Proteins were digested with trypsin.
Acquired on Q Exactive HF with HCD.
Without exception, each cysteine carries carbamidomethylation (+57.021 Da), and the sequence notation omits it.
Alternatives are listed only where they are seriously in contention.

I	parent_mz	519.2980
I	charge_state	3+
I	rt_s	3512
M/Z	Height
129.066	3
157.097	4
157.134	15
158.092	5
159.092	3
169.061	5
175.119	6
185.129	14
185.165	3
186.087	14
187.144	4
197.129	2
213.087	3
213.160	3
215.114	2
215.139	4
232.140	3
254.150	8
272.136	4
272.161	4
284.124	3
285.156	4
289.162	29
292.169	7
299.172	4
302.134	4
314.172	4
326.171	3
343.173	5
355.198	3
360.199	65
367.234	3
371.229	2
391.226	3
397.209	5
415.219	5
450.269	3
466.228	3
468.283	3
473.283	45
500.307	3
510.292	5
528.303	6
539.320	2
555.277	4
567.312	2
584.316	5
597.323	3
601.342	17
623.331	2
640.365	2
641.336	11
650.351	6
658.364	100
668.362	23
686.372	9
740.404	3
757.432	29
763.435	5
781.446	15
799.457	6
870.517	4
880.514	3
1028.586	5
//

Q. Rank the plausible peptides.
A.
- LAETLGTLVGQLAGGR: firm, 99%

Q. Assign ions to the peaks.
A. 175.119 -> y1 | 232.140 -> y2 | 289.162 -> y3 | 360.199 -> y4 | 473.283 -> y5 | 601.342 -> y6 | 658.364 -> y7 | 757.432 -> y8 | 870.517 -> y9 | 1028.586 -> y11 | 185.129 -> b2 | 314.172 -> b3 | 415.219 -> b4 | 528.303 -> b5 | 686.372 -> b7 | 799.457 -> b8 | 158.092 -> y1-NH3 | 215.114 -> y2-NH3 | 272.136 -> y3-NH3 | 343.173 -> y4-NH3 | 584.316 -> y6-NH3 | 641.336 -> y7-NH3 | 740.404 -> y8-NH3 | 397.209 -> b4-H2O | 510.292 -> b5-H2O | 567.312 -> b6-H2O | 668.362 -> b7-H2O | 781.446 -> b8-H2O | 880.514 -> b9-H2O | 157.134 -> a2 | 500.307 -> a5 | 129.066 -> internal AG | 157.097 -> internal VG | 185.165 -> internal LV-CO | 186.087 -> internal GQ | 187.144 -> internal TL-CO | 197.129 -> internal TL-H2O | 213.160 -> internal LV | 215.139 -> internal TL | 254.150 -> internal TLG-H2O | 272.161 -> internal TLG | 284.124 -> internal AET-H2O | 285.156 -> internal VGQ | 299.172 -> internal GQL | 302.134 -> internal AET | 371.229 -> internal GTLV

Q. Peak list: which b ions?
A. b2, b3, b4, b5, b7 and b8.